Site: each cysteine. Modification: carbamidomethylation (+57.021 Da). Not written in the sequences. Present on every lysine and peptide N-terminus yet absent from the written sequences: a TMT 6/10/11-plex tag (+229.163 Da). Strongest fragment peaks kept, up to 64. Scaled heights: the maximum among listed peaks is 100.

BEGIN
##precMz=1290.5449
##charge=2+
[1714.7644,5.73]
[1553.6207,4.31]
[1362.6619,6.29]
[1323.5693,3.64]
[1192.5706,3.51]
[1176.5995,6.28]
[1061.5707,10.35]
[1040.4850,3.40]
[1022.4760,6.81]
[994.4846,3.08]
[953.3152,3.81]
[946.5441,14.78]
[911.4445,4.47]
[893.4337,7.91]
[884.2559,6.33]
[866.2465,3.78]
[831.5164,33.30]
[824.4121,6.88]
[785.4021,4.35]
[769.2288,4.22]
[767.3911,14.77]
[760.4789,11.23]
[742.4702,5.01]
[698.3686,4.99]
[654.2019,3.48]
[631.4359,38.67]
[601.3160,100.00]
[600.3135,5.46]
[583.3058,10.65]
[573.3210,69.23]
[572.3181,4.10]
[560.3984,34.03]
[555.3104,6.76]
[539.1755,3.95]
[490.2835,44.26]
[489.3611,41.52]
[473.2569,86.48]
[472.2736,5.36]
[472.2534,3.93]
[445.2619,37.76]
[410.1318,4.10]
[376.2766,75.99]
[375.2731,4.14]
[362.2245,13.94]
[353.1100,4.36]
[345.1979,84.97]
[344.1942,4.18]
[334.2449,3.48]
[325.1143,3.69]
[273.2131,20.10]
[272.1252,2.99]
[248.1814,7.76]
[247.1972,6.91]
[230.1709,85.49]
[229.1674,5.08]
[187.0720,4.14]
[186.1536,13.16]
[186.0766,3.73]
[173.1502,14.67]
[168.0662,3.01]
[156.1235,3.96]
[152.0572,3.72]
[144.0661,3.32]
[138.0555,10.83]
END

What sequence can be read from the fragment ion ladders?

Charge 2+ and m/z 1290.5449 put the neutral mass of the precursor at 2579.075 Da.

We read the y series from the C-terminus, starting from water plus a proton (19.018):
y1 376.2766: +357.2588 = K(+229.16)
y2 489.3611: +113.0845 = L/I
y3 560.3984: +71.0373 = A
y4 631.4359: +71.0375 = A
y5 760.4789: +129.0430 = E
y6 831.5164: +71.0375 = A
y7 946.5441: +115.0277 = D
y8 1061.5707: +115.0266 = D
y9 1176.5995: +115.0288 = D
y? 1362.6619: +186.0624 = perhaps W, or A + D, or E + G (order unknown)
What remains between the final y ion and the whole peptide (MH+)? 1217.42 = a stretch that the mass alone does not identify

b series, reading in from the N-terminus, initial value a proton (1.007):
b1 345.1979: +344.1906 = D with the terminal +229.16
b2 473.2569: +128.0590 = Q
b3 601.3160: +128.0591 = Q
b4 698.3686: +97.0526 = P

Given the precursor mass, the b ion at 698.3686 and the y ion at 1362.6619 break bonds that are 520.06 apart: a stretch that the mass alone does not identify

These steps get as far as DQQP(520.06 Da)(186.0624 Da)DDDAEAALK, leaving the gaps open. Any L could be I.

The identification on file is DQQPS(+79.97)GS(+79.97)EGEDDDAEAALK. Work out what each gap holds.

S(+79.97)GS(+79.97)E weighs 520.061, for the gap of 520.06.
GE weighs 186.064, for the gap of 186.0624.
The whole peptide comes to 2579.072 Da, against 2579.075 measured.

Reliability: 0.99
Fragment annotation:
376.28 → y1+ +K
489.36 → y2+ +L
560.40 → y3+ +A
631.44 → y4+ +A
760.48 → y5+ +E
831.52 → y6+ +A
946.54 → y7+ +D
1061.57 → y8+ +D
1176.60 → y9+ +D
1362.66 → y11+ +GE
345.20 → b1+ +D
473.26 → b2+ +Q
601.32 → b3+ +Q
698.37 → b4+ +P
742.47 → y5-H2O+
583.31 → b3-H2O+
767.39 → b5-H3PO4+
824.41 → b6-H3PO4+
445.26 → a2+
573.32 → a3+
187.07 → int EG
272.13 → int AEA
230.17 → whole tag